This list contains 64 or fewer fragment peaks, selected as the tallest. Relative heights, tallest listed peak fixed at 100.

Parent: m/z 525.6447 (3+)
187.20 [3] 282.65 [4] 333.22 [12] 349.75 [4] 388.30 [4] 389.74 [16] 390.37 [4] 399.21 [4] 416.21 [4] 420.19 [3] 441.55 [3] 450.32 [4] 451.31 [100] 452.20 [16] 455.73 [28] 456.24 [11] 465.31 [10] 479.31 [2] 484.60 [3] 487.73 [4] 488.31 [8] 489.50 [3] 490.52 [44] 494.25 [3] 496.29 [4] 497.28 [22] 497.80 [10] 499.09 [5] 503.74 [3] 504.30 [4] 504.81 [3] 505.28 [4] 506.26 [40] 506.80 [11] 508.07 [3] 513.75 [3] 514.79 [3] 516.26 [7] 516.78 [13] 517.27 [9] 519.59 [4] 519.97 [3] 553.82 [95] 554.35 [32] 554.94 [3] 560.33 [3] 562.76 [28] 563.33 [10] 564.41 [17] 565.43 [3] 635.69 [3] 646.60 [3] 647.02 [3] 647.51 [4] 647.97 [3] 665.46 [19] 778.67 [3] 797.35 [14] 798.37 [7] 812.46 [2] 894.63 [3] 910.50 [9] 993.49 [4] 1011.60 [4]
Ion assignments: 451.31 [y(1)+ +K[+304.2071]]; 564.41 [y(2)+ +L]; 665.46 [y(3)+ +T]; 562.76 [b(9)++]; 553.82 [b(9)-H2O++]; 333.22 [y(3)++ or b(4)++]; 455.73 [b(7)++ or y(6)++]; 497.28 [b(8)-H2O++ or y(7)-H2O++]; 506.26 [b(8)++ or y(7)++]; 910.50 [b(7)+ or y(6)+]; 452.20 [y(1)+ iso1]; 565.43 [y(2)+ iso1]
Interpretation: [+304.2071]-TGTTSGTTLK[+304.2071]
Certainty: fairly confident
Modifications: a TMTpro tag on the N-terminus and a TMTpro tag on K10 | Molecular formula: C55[13C]14H121N13[15N]4O23 | Calculated mass: 1573.9172 Da | Mass error: -3.1 ppm | Matched intensity: 54% | Cleavages seen: 3 of 9 | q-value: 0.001 | Source protein: Serine/threonine protein kinase (KY5_4050, A0A291QBX3) | Species: Streptomyces formicae | Specificity: one end was not made by the enzyme | Stretches of unproven order: T1-T7

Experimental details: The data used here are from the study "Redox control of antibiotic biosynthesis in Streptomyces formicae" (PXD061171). Sampled organism(s): Streptomyces formicae. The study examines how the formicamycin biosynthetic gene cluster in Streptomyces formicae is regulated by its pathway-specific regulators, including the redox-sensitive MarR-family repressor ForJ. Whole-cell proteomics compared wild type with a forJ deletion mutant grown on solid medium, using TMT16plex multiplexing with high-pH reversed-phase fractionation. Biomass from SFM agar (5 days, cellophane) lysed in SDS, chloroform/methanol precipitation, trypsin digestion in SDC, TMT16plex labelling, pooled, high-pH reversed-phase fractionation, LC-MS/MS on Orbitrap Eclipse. Sample details: material: whole-cell biomass; medium: SFM agar; time: 5 days growth. Protease for the digest: trypsin. Spectra were acquired by CID fragmentation; the instrument was Orbitrap Eclipse. MS2 resolution: low (0.5 m/z tolerance).